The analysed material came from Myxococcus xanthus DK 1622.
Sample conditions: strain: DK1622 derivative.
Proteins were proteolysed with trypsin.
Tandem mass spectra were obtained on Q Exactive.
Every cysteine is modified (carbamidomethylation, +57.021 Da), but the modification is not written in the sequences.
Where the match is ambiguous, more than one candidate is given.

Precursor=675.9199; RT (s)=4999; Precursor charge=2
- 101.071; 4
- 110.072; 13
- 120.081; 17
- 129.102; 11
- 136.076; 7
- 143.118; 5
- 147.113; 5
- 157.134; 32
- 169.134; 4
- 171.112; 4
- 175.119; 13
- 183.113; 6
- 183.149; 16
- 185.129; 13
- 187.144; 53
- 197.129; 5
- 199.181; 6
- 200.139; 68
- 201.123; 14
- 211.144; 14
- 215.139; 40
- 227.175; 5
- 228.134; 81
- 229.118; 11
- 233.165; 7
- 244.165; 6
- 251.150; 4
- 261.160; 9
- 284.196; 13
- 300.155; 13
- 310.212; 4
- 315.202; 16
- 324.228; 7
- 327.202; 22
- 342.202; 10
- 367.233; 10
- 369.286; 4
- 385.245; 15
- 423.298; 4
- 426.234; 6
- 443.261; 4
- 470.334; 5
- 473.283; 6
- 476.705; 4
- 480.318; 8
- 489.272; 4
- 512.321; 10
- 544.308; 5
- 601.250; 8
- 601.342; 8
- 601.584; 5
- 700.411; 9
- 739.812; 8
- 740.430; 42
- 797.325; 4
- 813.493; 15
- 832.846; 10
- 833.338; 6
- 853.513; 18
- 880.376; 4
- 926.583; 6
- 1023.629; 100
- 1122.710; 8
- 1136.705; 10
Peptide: TLLGILPVTGAPAK 99%
Elemental formula: C63H111N15O17
Theoretical neutral mass: 1349.8282 Da
Intensity explained: 45%
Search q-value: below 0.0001
Taxon: Myxococcus xanthus
Precursor neutral mass: 1349.825 Da
Assigned peaks: y1-H2O (129.10) | int LG-CO (143.12) | y1 (147.11) | int LG (171.11) | int LP-CO (183.15) | a2 (187.14) | b2-H2O (197.13) | int LL-CO (199.18) | y2-H2O (200.14) | y2-NH3 (201.12) | int LP (211.14) | b2 (215.14) | int LL (227.18) | int LLG (284.20) | b3-H2O (310.21) | y3 (315.20) | int ILP (324.23) | b4-H2O (367.23) | b4 (385.25) | int ILPV (423.30) | y5-NH3 (426.23) | y5 (443.26) | b5-H2O (480.32) | y6 (544.31) | y8 (740.43) | y9 (853.51) | y12 (1136.71)
Apparently also in the isolation window: NIVPILVQGLQR (2+), giving y1 (175.12) | b2 (228.13) | b3 (327.20) | y4 (473.28) | y5 (601.34) | y6 (700.41) | y7 (813.49) | y8 (926.58) | y9 (1023.63)